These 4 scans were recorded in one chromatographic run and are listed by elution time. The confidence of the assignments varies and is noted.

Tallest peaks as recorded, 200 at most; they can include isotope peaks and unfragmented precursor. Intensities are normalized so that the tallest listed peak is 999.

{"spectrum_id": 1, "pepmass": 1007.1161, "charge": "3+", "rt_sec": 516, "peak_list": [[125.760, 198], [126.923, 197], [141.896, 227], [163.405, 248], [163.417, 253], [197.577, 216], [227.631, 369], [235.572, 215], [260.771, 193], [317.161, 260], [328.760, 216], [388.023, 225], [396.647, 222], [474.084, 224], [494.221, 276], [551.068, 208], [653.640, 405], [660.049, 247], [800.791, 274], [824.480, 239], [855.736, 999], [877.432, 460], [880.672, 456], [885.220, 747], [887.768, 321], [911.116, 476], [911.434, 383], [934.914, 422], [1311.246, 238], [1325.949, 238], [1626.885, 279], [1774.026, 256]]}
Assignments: no assignments
Possible peptides: no reliable match

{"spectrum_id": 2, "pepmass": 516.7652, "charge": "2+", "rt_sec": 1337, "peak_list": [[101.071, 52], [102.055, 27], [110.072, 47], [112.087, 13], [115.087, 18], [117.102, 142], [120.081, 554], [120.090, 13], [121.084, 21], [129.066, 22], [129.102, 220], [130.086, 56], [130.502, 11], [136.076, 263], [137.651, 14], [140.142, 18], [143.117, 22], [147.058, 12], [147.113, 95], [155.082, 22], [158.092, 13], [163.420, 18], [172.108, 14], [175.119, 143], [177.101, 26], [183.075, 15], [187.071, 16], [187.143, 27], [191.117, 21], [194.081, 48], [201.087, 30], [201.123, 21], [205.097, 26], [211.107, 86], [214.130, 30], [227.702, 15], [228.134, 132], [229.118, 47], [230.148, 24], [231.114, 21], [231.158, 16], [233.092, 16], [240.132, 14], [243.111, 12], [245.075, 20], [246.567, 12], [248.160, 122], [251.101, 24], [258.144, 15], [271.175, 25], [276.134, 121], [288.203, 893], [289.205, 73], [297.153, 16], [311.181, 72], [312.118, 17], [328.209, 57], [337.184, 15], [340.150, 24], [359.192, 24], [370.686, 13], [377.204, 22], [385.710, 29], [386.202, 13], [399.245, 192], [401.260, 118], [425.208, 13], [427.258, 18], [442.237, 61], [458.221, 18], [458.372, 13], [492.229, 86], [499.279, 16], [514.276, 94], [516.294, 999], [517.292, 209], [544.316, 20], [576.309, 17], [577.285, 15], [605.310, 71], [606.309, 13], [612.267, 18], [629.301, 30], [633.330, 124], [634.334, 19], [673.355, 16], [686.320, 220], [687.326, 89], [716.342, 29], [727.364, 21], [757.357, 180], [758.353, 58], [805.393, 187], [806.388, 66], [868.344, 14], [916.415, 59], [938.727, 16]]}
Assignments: Q immonium = 101.071, E immonium = 102.055, y1-H2O = 129.102, y1-NH3 = 130.086, y1 = 147.113, b2-NH3 = 211.107, b2 = 228.134, y2-H2O = 230.148, y2 = 248.160, a3 = 271.175, y3-H2O = 359.192, y3 = 377.204, y8-H2O++ = 458.221, y4 = 492.229, y5 = 605.310, y5 isotope = 606.309, y6-H2O = 716.342, y7 = 805.393
Possible peptides:
#1 VQAELDETK (very likely)
Chemical formula: C43H73N11O18

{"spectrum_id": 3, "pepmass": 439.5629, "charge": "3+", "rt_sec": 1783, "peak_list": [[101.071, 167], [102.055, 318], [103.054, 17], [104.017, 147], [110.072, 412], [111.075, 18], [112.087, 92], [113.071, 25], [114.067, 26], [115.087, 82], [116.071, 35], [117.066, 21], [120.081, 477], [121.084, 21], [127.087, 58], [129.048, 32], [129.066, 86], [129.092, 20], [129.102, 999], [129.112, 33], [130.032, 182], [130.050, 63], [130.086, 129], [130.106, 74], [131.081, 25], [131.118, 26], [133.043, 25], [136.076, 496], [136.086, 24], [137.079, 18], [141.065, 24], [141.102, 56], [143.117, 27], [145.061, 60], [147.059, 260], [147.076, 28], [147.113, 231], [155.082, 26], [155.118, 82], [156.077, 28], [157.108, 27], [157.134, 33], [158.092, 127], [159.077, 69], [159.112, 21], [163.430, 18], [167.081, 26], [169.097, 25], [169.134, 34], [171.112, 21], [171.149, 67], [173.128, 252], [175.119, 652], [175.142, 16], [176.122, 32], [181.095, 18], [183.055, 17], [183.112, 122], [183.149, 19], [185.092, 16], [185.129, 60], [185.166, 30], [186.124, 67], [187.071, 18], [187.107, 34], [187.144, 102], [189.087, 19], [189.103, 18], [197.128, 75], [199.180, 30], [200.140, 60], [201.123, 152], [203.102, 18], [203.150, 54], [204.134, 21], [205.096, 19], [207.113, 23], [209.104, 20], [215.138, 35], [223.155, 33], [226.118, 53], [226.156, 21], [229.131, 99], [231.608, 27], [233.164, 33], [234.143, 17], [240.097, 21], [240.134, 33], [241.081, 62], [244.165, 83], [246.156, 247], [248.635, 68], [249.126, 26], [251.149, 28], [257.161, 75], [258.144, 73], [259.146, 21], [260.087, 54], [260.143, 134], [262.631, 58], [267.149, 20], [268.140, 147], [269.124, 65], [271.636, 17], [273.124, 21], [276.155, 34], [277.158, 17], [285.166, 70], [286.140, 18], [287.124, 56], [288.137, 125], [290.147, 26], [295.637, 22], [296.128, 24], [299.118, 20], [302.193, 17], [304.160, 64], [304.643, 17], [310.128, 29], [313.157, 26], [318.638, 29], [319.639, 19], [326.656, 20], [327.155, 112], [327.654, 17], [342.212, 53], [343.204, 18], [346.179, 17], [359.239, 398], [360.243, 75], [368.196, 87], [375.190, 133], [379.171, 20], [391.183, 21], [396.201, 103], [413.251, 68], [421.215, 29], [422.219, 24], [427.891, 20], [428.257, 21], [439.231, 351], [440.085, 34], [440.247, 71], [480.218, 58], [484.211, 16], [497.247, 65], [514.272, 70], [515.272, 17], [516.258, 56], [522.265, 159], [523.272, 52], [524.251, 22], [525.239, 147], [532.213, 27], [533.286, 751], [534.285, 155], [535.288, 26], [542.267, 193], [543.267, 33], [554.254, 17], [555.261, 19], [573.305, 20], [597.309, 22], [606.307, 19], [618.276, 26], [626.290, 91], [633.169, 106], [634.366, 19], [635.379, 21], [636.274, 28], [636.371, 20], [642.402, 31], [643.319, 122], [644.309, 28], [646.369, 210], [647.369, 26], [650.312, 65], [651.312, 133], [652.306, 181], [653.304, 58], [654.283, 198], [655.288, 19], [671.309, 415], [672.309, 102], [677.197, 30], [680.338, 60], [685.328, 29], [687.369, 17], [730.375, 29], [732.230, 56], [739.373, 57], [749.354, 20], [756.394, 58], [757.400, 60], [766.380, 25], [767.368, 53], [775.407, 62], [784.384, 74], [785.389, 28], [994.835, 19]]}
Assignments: a1 = 101.071, E immonium = 102.055, R-NH3 immonium = 112.087, R immonium = 129.112, y1-H2O = 157.108, y1-NH3 = 158.092, y1 = 175.119, y1 isotope = 176.122, y2-NH3 = 229.131, y2 = 246.156, b4-H2O++ = 262.631, y4++ = 267.149, b2-NH3 = 268.140, b4++ = 271.636, b2 = 285.166, b5-H2O++ = 327.155, b5-H2O++ isotope = 327.654, y3-NH3 = 342.212, y3 = 359.239, y3 isotope = 360.243, b3-NH3 = 396.201, a4 = 514.272, y4-H2O = 515.272, y4-NH3 = 516.258, b4-H2O = 524.251, b4-NH3 = 525.239, y4 = 533.286, y4 isotope = 534.285, y4 2nd isotope = 535.288, b4 = 542.267, b4 isotope = 543.267, a5 = 643.319, y5 = 646.369, y5 isotope = 647.369, b5-NH3 = 654.283, b5-NH3 isotope = 655.288, b5 = 671.309, b5 isotope = 672.309, y6-H2O = 757.400, b6-H2O = 766.380, b6-NH3 = 767.368, y6 = 775.407
Possible peptides:
#1 QRQEELC[+71.0371]LAR (very likely)

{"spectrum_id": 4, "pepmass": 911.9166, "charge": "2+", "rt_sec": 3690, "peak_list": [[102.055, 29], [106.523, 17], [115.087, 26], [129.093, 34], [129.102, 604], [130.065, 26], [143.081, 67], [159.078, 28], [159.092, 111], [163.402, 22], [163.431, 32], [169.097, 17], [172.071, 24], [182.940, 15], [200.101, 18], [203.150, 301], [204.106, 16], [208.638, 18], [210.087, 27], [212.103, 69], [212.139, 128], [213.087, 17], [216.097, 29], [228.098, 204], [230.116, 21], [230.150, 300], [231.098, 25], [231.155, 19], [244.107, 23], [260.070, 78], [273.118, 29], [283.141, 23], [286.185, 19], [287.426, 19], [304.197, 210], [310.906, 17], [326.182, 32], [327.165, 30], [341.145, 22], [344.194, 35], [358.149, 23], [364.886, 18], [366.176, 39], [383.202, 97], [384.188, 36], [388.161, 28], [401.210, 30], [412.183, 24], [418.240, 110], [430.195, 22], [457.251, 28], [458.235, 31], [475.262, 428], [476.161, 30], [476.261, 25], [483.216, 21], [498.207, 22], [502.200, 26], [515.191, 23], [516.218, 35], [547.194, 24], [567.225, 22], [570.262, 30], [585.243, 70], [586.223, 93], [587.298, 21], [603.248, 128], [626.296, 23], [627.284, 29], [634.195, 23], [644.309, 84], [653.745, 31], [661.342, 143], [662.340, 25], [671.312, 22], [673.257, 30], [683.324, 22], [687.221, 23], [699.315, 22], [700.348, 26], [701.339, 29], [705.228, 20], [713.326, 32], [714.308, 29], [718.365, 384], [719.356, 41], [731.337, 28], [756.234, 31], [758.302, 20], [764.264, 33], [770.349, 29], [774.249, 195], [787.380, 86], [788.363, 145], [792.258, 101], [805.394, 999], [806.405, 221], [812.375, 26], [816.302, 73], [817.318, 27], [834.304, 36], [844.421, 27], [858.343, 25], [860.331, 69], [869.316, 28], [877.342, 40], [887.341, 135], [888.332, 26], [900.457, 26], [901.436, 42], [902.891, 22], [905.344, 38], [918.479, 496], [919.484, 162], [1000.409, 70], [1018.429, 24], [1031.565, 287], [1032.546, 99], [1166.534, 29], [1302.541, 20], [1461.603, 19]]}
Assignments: no assignments
Possible peptides: none found

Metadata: Sample from Sus scrofa domesticus. Cleaved with trypsin. The instrument used was Q Exactive.